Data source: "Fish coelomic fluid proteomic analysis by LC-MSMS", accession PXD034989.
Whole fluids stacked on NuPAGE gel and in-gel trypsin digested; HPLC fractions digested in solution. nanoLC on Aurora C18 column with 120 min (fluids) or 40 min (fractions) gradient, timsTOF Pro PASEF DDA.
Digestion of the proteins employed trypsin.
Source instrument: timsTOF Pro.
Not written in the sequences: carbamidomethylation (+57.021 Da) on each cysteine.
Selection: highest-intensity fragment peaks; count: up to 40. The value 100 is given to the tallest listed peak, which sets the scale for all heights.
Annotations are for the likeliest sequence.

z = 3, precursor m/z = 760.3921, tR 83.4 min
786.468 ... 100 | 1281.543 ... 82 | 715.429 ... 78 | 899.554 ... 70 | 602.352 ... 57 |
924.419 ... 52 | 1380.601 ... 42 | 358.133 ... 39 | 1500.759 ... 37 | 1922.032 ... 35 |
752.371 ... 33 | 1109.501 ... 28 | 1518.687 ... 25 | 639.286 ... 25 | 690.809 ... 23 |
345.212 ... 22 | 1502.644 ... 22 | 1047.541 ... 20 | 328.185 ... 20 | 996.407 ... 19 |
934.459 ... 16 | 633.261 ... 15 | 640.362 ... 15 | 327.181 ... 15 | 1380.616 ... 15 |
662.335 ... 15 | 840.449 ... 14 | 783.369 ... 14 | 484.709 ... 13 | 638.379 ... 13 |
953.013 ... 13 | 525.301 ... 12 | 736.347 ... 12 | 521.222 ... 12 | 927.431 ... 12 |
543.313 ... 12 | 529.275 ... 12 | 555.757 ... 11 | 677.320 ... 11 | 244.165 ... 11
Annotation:
786.468	y8
1281.543	b13
715.429	y7
899.554	y9
602.352	y6
358.133	b4
1922.032	y19
1109.501	b11
639.286	int. PGFHEA
690.809	b14++
345.212	y3
328.185	y3-NH3
996.407	b10
1380.616	b14
953.013	y19-NH3++
244.165	y2
Best hit: DGANPGFHEAIGDVLALSVATPK 0.90
Modified residues: none
Elemental formula: C101H159N27O33
Error: -2.1 ppm
Backbone bonds with an ion: 10 of 22
Measured neutral mass: 2278.154 Da
Residues the ladder does not order: D1-N4, P5-A10, G12-D13, S18-A20, P22-K23